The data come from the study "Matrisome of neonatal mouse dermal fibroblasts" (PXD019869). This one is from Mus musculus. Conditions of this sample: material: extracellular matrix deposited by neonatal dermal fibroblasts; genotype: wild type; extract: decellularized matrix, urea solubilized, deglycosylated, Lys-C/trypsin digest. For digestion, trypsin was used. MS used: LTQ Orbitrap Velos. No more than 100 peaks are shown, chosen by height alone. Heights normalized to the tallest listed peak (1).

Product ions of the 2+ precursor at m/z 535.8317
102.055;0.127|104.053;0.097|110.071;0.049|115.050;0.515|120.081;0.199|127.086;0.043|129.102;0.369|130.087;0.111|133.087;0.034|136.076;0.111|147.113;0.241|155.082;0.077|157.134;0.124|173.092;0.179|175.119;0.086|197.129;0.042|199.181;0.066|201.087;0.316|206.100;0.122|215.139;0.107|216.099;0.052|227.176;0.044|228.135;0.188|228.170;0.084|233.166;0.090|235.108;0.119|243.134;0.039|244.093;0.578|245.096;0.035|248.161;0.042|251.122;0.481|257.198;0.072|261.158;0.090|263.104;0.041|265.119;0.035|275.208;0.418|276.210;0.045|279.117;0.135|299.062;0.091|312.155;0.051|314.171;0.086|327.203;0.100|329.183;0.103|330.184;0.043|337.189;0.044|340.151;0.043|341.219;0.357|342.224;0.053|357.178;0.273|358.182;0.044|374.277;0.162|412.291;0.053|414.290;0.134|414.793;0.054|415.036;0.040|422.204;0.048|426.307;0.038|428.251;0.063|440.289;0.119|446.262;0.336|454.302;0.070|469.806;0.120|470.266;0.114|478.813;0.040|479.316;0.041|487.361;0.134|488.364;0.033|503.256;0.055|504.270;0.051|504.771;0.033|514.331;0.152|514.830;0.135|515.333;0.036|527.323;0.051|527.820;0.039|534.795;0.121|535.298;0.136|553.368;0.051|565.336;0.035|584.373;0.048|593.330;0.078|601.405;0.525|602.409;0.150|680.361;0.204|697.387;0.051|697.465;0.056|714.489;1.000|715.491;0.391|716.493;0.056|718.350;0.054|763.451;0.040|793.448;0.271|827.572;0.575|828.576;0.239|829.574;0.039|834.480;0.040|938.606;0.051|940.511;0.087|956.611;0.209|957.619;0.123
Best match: [Carbamyl]-AEILNLVKK [more likely than not, 80%] or another sequence or form [less likely, 20%]
Observed mass: 1069.649 Da
Labelled peaks:
imm(E): 102.055
b1+: 115.050
y1-H2O+: 129.102
y1-NH3+: 130.087
y1+: 147.113
IL-CO internal: 199.181
EI-CO internal: 215.139
a2+: 216.099
IL internal: 227.176
LN internal: 228.135
VK internal: 228.170
EI internal: 243.134
b2+: 244.093
b2+ isotope: 245.096
y2-H2O+: 257.198
y2+: 275.208
y2+ isotope: 276.210
NLV internal: 327.203
a3+: 329.183
a3+ isotope: 330.184
ILN internal: 341.219
ILN internal isotope: 342.224
b3+: 357.178
b3+ isotope: 358.182
y3+: 374.277
y7++: 414.290
y7++ isotope: 414.793
LNLV internal: 440.289
ILNL internal: 454.302
y8-H2O++: 469.806
b4+: 470.266
y8++: 478.813
y8++ isotope: 479.316
y4+: 487.361
y4+ isotope: 488.364
p-NH3++: 527.323
p-NH3++ isotope: 527.820
y5-NH3+: 584.373
y5+: 601.405
y5+ isotope: 602.409
b6-NH3+: 680.361
b6+: 697.387
y6-NH3+: 697.465
y6+: 714.489
y6+ isotope: 715.491
y6+ 2nd isotope: 716.493
y7+: 827.572
y7+ isotope: 828.576
y7+ 2nd isotope: 829.574
y8-H2O+: 938.606
y8+: 956.611
y8+ isotope: 957.619